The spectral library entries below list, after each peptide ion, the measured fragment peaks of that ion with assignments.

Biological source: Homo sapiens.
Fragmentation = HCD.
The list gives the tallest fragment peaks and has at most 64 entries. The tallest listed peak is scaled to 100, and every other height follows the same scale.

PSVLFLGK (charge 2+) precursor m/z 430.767
{120.081, 9.2} [imm(F)];{129.103, 24.8} [y1-H2O]
{130.087, 11.3} [y1-NH3];{139.087, 3.2}
{141.102, 1.0};{147.113, 14.6} [y1]
{157.098, 37.5} [a2];{159.113, 5.0}
{167.082, 21.5} [b2-H2O];{169.098, 2.0}
{185.092, 39.5} [b2];{185.165, 2.2} [internal VL-CO]
{186.124, 13.3} [y2-H2O];{187.108, 11.2} [y2-NH3]
{204.135, 47.8} [y2];{208.953, 3.7}
{213.160, 7.4} [internal VL];{233.165, 11.8} [internal LF-CO]
{238.156, 2.8};{255.171, 2.7}
{256.167, 2.1} [a3];{261.160, 15.9} [internal LF]
{266.150, 23.3} [b3-H2O];{282.182, 5.1}
{284.161, 20.0} [b3];{294.182, 1.1}
{299.208, 1.2} [y3-H2O];{300.192, 24.8} [y3-NH3]
{310.178, 2.9};{315.209, 4.4}
{317.219, 44.7} [y3];{318.182, 3.1} [internal FLG]
{359.029, 4.0};{360.031, 8.3}
{360.229, 15.1} [internal VLF];{361.028, 5.3}
{369.249, 6.5} [a4];{374.244, 3.4} [internal LFL]
{379.235, 2.3} [b4-H2O];{397.245, 12.4} [b4]
{402.240, 2.9};{419.266, 6.6}
{421.762, 1.1} [precursor-H2O²⁺];{445.316, 1.2}
{447.261, 19.4} [y4-NH3];{457.246, 2.6}
{464.288, 39.9} [y4];{473.317, 2.0} [internal VLFL]
{486.272, 2.3};{515.328, 1.9}
{516.321, 5.2} [a5];{526.305, 5.3} [b5-H2O]
{532.352, 3.0};{542.334, 4.6}
{544.315, 7.7} [b5];{560.347, 4.2} [y5-NH3]
{577.372, 42.7} [y5];{599.357, 1.1}
{619.418, 2.4};{629.404, 2.0}
{676.441, 46.5} [y6];{745.458, 5.3} [y7-H2O]
{763.472, 100.0} [y7];{773.454, 5.5}
Match confidence: almost certain

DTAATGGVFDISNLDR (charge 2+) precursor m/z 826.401
{101.072, 6.4};{102.056, 5.8}
{104.054, 10.6};{115.086, 5.5} [internal AA-CO]
{120.081, 20.6} [imm(F)];{129.102, 20.5}
{136.076, 10.5};{143.081, 6.1} [internal AA]
{144.067, 8.4};{147.113, 7.4}
{159.091, 6.4};{173.093, 11.8} [internal TA]
{175.119, 73.7} [y1];{189.087, 29.5} [a2]
{199.072, 75.9} [b2-H2O];{213.125, 6.6}
{216.097, 6.3} [internal TGG];{217.082, 30.4} [b2]
{226.120, 20.1} [internal TAA-H2O];{228.098, 5.5}
{230.078, 5.7};{244.131, 9.4} [internal TAA]
{270.108, 100.0} [b3-H2O];{272.161, 26.9}
{287.170, 7.1};{288.119, 47.8} [b3]
{290.149, 6.5} [y2];{341.147, 6.3} [b4-H2O]
{344.145, 5.9};{345.105, 7.2}
{359.157, 11.3} [b4];{360.425, 7.0}
{383.153, 8.1};{549.746, 7.2}
{556.243, 7.3} [b7-H2O];{577.262, 6.7}
{602.001, 6.5};{604.304, 30.5} [y5]
{636.398, 7.8};{717.395, 46.2} [y6]
{718.388, 12.1};{832.414, 39.8} [y7]
{936.445, 11.5};{979.489, 82.4} [y8]
{1078.539, 21.2} [y9];{1135.585, 39.3} [y10]
{1136.555, 10.3};{1192.597, 66.5} [y11]
{1293.649, 45.1} [y12];{1294.631, 35.6}
{1320.480, 6.8};{1365.671, 7.0}
Match confidence: almost certain

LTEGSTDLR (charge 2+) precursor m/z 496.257
{110.071, 2.1};{125.108, 4.0}
{129.103, 4.4};{136.076, 1.1}
{142.123, 14.7};{152.107, 7.8}
{169.134, 6.6};{175.119, 9.7} [y1]
{187.144, 38.8} [a2];{197.129, 19.6} [b2-H2O]
{201.124, 1.1};{203.103, 8.3} [internal TE-CO]
{213.087, 3.5} [internal TE-H2O];{215.139, 25.1} [b2]
{231.098, 9.3} [internal TE];{256.093, 1.1}
{271.176, 2.1} [y2-NH3];{278.149, 1.1}
{288.119, 1.8} [internal TEG];{288.203, 53.9} [y2]
{298.176, 1.1};{326.172, 6.9} [b3-H2O]
{339.130, 1.8};{362.174, 4.3}
{371.181, 1.9};{383.205, 5.7}
{403.231, 7.8} [y3];{430.711, 2.9} [y8-H2O²⁺]
{439.715, 3.2} [y8²⁺];{454.157, 2.0}
{459.240, 2.3};{459.734, 3.9}
{468.299, 3.8};{472.168, 2.1}
{487.252, 4.3} [precursor-H2O²⁺];{487.748, 3.7} [precursor-NH3²⁺]
{504.279, 6.8} [y4];{591.311, 9.7} [y5]
{602.773, 1.8};{630.321, 1.7} [y6-H2O]
{648.332, 64.2} [y6];{759.364, 12.0} [y7-H2O]
{777.374, 100.0} [y7];{860.409, 3.0} [y8-H2O]
{878.423, 31.8} [y8];{888.411, 7.5}
Match confidence: almost certain

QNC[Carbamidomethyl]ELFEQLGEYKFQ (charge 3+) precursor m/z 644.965
{120.081, 100.0} [imm(F)];{129.066, 16.8} [y1-H2O]
{129.102, 80.9};{130.050, 11.2} [y1-NH3]
{133.043, 3.6} [imm(C(cam))];{136.075, 25.2} [imm(Y)]
{147.076, 19.6} [y1];{159.076, 3.9} [internal GE-CO]
{166.086, 11.0};{171.112, 5.5} [internal LG]
{187.071, 11.7} [internal GE];{197.128, 5.0}
{199.071, 6.2};{214.155, 3.9}
{231.148, 3.7};{240.097, 23.1} [internal EQ-H2O]
{243.109, 7.2} [b2];{249.123, 4.5}
{258.108, 10.3} [internal EQ];{275.080, 7.5} [internal NC[Carbamidomethyl]]
{277.118, 25.9} [y2-NH3];{290.080, 6.2} [internal C[Carbamidomethyl]E]
{292.165, 41.9} [internal YK];{294.144, 23.2} [y2]
{300.155, 7.4} [internal LGE];{308.159, 3.5}
{350.134, 10.8} [internal GEY];{386.112, 9.0} [b3-NH3]
{396.669, 5.9};{403.166, 5.3} [internal C[Carbamidomethyl]EL]
{404.122, 9.5} [internal NC[Carbamidomethyl]E];{405.173, 7.3}
{422.241, 20.7} [y3];{424.146, 8.2}
{439.234, 6.8} [internal YKF];{460.219, 3.5}
{463.217, 3.8} [internal LGEY];{478.229, 8.2} [internal GEYK]
{497.749, 4.6} [y8-H2O²⁺];{498.128, 5.7}
{514.171, 7.6} [b4-H2O];{515.154, 16.9} [b4-NH3]
{517.207, 7.2} [internal NC[Carbamidomethyl]EL];{532.181, 15.6} [b4]
{585.303, 27.3} [y4];{597.298, 4.2}
{607.288, 7.9};{611.217, 4.4}
{617.269, 3.7};{625.296, 23.0}
{627.251, 12.8} [b5-H2O];{628.241, 13.5} [b5-NH3]
{714.343, 4.8} [y5];{738.383, 6.4}
{771.366, 42.4} [y6];{774.320, 6.7} [b6-H2O]
{775.314, 8.1} [b6-NH3];{792.332, 14.6} [b6]
{884.451, 11.6} [y7];{903.356, 4.9} [b7-H2O]
{921.378, 6.1} [b7];{995.488, 4.4} [y8-NH3]
{1031.427, 4.1} [b8-H2O];{1049.429, 4.9} [b8]
Match confidence: almost certain

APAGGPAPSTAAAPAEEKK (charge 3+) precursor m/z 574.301
{102.055, 10.2} [imm(E)];{103.687, 4.6}
{110.071, 36.0};{115.087, 10.6} [internal AA-CO]
{116.071, 20.2};{129.065, 4.6} [internal AG]
{129.102, 78.2} [y1-H2O];{141.103, 40.4} [a2]
{143.082, 5.5} [internal AA];{144.506, 4.2}
{145.097, 4.7};{147.113, 9.3} [y1]
{147.693, 4.4};{155.081, 10.5} [internal GP]
{156.076, 4.8};{167.082, 6.3} [internal PS-H2O]
{169.096, 47.1} [b2];{185.093, 4.2} [internal PS]
{212.102, 6.6} [internal GGP];{240.134, 21.6} [b3]
{250.118, 7.1};{255.146, 5.2}
{257.198, 5.2} [y2-H2O];{275.207, 24.7} [y2]
{283.140, 18.3} [internal PAGG];{298.139, 21.3} [internal PAE]
{342.188, 8.0} [y6-H2O²⁺];{350.674, 5.5}
{351.195, 40.1} [y6²⁺];{354.177, 19.1} [b5]
{369.174, 6.9} [internal APAE];{380.191, 5.1} [internal PAGGP]
{386.192, 27.8};{386.702, 4.5}
{395.198, 24.9};{399.183, 5.2}
{404.251, 10.1} [y3];{427.182, 29.6} [internal PAEE]
{430.716, 9.0};{436.565, 7.1}
{451.228, 25.4} [b6];{460.241, 6.3}
{461.406, 4.9};{494.269, 9.1} [a7]
{498.214, 5.2};{522.268, 45.6} [b7]
{555.276, 31.2} [internal PAEEK];{600.808, 5.9}
{604.324, 9.8} [y5];{623.268, 5.4}
{683.372, 5.9} [y6-H2O];{688.342, 18.0} [b9-H2O]
{701.381, 100.0} [y6];{706.352, 6.6} [b9]
{772.414, 36.1} [y7];{789.389, 37.1} [b10-H2O]
{790.380, 14.9};{807.397, 9.8} [b10]
{843.452, 26.6} [y8];{860.422, 6.4} [b11-H2O]
{878.433, 22.9} [b11];{915.502, 8.7}
{949.480, 16.6} [b12]
Match confidence: highly likely
Alternatives: PAAGGPAPSTAAAPAEEKK, less likely